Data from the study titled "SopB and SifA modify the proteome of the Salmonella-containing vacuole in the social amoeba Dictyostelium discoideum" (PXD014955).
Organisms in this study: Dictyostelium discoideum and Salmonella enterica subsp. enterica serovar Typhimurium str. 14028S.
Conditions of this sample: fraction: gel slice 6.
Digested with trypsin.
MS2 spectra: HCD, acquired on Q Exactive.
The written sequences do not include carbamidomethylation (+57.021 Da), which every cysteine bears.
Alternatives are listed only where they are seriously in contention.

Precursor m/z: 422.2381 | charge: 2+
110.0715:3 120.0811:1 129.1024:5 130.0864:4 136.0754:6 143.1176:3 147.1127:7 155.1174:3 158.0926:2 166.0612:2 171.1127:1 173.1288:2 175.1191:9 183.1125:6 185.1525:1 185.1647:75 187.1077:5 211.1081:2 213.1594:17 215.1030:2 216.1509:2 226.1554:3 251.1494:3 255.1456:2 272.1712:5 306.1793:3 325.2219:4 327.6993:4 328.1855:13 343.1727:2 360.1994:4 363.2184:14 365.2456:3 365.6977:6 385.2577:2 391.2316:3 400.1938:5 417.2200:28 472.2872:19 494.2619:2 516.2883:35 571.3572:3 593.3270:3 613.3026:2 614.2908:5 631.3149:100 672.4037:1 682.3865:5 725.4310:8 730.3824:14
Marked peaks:
y1 +R: 175.1191
y3 +GQ: 360.1994
y4 +G: 417.2200
y5 +V: 516.2883
y6 +D: 631.3149
y7 +V: 730.3824
y7 2+: 365.6977
b2 +LV: 213.1594
b3 +D: 328.1855
y1-NH3: 158.0926
y3-NH3: 343.1727
y4-NH3: 400.1938
y6-H2O: 613.3026
y6-NH3: 614.2908
a2: 185.1647
internal-VD-CO: 187.1077
internal-VD: 215.1030
Peptide: LVDVGGQR, uncertain; or IVDVGGQR, uncertain